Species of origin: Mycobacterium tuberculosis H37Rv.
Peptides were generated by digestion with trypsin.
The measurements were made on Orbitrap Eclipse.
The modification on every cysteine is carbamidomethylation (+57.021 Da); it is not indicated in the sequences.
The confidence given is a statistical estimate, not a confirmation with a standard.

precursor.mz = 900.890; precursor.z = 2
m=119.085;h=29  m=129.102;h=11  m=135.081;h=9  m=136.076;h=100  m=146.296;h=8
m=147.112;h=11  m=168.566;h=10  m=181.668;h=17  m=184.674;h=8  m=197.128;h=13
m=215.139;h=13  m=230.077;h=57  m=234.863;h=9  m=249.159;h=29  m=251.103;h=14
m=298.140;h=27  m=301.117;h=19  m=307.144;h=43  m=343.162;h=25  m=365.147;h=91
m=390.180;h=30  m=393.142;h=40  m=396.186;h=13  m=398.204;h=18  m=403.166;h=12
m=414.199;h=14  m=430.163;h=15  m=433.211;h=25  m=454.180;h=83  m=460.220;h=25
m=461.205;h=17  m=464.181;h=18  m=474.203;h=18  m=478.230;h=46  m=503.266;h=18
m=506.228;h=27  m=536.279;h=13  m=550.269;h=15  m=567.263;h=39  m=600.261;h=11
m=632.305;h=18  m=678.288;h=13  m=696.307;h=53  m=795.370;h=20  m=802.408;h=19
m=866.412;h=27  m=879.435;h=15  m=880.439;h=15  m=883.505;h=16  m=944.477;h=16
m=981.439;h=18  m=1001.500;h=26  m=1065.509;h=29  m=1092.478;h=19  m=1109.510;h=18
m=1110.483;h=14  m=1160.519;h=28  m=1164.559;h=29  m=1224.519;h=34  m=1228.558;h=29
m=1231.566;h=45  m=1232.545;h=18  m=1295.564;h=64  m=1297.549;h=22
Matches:
1. GGDYLADQDAVEIM(ox)CK, high
Formula: C74H117N19O29S2
Calculated monoisotopic mass: 1799.7706 Da
Explained intensity: 57%
Cleavages seen: 12 of 15
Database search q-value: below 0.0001
Protein match: Succinate dehydrogenase flavoprotein subunit (sdhA, O53370)
Residues: 73-88
Protein's organism: Mycobacterium tuberculosis
What each peak is: y1-H2O 129.102; immonium Y 136.076; y1 147.112; b3 230.077; y2 307.144; a4 365.147; y3-CH4SO 390.180; b4 393.142; int. QDAV 414.199; y3 454.180; a5 478.230; y4-CH4SO 503.266; b5 506.228; y4 567.263; y5-CH4SO 632.305; y5 696.307; y6 795.370; y7 866.412; y8 981.439; y9-NH3 1092.478; y10-CH4SO 1160.519; y10 1224.519; y11-CH4SO 1231.566; y11 1295.564